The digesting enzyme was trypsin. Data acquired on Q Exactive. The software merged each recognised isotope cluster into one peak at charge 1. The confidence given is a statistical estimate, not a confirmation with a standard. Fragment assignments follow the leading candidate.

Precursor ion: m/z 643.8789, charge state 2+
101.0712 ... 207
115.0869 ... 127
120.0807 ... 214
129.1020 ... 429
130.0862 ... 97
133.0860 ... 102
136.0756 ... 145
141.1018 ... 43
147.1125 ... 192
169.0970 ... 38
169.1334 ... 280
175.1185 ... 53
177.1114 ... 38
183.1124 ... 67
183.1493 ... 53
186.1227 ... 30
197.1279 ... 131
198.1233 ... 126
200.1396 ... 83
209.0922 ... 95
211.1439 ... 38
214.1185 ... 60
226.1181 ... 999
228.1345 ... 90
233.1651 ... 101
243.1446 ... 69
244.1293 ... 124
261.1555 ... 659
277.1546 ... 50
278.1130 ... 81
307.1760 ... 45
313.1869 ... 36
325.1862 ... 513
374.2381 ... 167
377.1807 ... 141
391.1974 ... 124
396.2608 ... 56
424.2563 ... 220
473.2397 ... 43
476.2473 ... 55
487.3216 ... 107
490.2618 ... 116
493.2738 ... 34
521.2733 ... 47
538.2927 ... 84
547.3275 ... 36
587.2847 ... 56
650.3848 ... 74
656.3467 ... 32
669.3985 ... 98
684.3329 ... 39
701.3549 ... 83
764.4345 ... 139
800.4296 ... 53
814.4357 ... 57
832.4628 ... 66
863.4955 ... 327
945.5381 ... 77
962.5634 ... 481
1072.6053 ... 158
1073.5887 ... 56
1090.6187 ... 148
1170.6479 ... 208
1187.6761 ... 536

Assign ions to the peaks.
147.11 [y1] | 261.16 [y2] | 374.24 [y3] | 487.32 [y4] | 650.38 [y5] | 764.43 [y6] | 863.50 [y7] | 962.56 [y8] | 1090.62 [y9] | 1187.68 [y10] | 197.13 [b2] | 325.19 [b3] | 424.26 [b4] | 800.43 [b7] | 129.10 [y1-18] | 130.09 [y1-17] | 243.14 [y2-18] | 244.13 [y2-17] | 945.54 [y8-17] | 1073.59 [y9-17] | 1170.65 [y10-17] | 307.18 [b3-18] | 169.13 [a2] | 396.26 [a4] | 186.12 [VN-28 internal] | 198.12 [PQ-28 internal] | 200.14 [QV-28 internal] | 214.12 [VN internal] | 226.12 [PQ internal] | 228.13 [QV internal] | 277.15 [YL internal] | 278.11 [NY internal] | 313.19 [VVN internal] | 377.18 [VNY internal] | 391.20 [NYL internal] | 476.25 [VVNY internal] | 490.26 [VNYL internal] | 538.29 [PQVVN internal] | 701.35 [PQVVNY internal] | 101.07 [imm. Q] | 136.08 [imm. Y]

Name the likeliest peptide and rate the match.
VPQVVNYLINK
How sure: 99%

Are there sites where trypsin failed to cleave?
None present.

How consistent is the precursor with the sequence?
Using the theoretical m/z of 643.8770, one obtains an error of +3.0 ppm.

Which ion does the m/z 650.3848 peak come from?
Assignment for m/z 650.3848: y5, i.e. the last 5 residues (YLINK), charge 1+.

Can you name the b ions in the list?
b2, b3, b4 and b7.